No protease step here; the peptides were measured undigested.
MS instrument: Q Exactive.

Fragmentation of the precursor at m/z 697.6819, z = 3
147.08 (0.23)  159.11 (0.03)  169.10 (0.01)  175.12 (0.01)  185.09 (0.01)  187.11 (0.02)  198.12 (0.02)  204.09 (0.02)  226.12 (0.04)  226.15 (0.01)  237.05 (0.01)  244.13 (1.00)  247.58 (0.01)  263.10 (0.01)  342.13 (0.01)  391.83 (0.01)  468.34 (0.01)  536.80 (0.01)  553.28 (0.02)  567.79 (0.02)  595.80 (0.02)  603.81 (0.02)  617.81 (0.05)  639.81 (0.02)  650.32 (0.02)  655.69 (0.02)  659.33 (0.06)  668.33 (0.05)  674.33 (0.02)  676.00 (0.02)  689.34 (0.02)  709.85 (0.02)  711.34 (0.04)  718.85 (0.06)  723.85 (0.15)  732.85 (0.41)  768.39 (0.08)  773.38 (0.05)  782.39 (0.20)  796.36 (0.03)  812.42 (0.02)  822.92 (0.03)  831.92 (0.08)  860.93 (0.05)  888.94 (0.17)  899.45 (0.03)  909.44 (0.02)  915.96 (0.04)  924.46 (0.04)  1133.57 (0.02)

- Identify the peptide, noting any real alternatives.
  1) SVGAGHFRSPHTTEVVGGAPQ, 99%

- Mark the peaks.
  y1 = 147.08 | a2 = 159.11 | b2-H2O = 169.10 | internal SP = 185.09 | b2 = 187.11 | b3-H2O = 226.12 | b3 = 244.13 | b12++ = 617.81 | b13-H2O++ = 659.33 | b13++ = 668.33 | b14-H2O++ = 723.85 | b14++ = 732.85 | b15-H2O++ = 773.38 | b15++ = 782.39 | b8 = 812.42 | b16-H2O++ = 822.92 | b16++ = 831.92 | b18++ = 888.94 | b9 = 899.45 | b19-NH3++ = 915.96 | b19++ = 924.46 | b11 = 1133.57

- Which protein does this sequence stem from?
  Integrin alpha-4 (Itga4, Q00651, Mus musculus), residues 261 to 281.

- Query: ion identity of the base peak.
  That peak, m/z 244.13, is b3: the first 3 residues (SVG), charge 1+.